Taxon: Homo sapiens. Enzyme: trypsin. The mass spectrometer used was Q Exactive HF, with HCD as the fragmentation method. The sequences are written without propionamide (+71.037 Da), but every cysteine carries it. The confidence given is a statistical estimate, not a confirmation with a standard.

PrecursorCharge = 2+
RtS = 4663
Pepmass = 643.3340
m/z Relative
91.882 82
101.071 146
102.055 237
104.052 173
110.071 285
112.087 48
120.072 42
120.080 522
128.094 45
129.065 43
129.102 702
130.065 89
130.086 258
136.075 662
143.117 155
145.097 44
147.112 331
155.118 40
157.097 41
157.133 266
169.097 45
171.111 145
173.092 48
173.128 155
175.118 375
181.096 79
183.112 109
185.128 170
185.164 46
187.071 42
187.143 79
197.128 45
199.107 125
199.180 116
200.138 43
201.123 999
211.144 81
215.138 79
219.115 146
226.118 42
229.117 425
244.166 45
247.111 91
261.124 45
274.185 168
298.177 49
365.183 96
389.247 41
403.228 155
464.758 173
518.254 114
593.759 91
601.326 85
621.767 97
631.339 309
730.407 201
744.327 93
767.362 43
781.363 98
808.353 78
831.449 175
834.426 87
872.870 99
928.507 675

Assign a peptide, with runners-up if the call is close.
DLEPTVIDEVR, probability 99%

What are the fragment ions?
y1	175.12
y2	274.19
y3	403.23
y4	518.25
y5	631.34
y6	730.41
y7	831.45
y8	928.51
y8^2	464.76
b2	229.12
a2	201.12
internal-PTV	298.18
imm(E)	102.06
imm(R-17)	112.09

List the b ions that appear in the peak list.
b2.

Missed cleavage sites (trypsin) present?
No site was missed.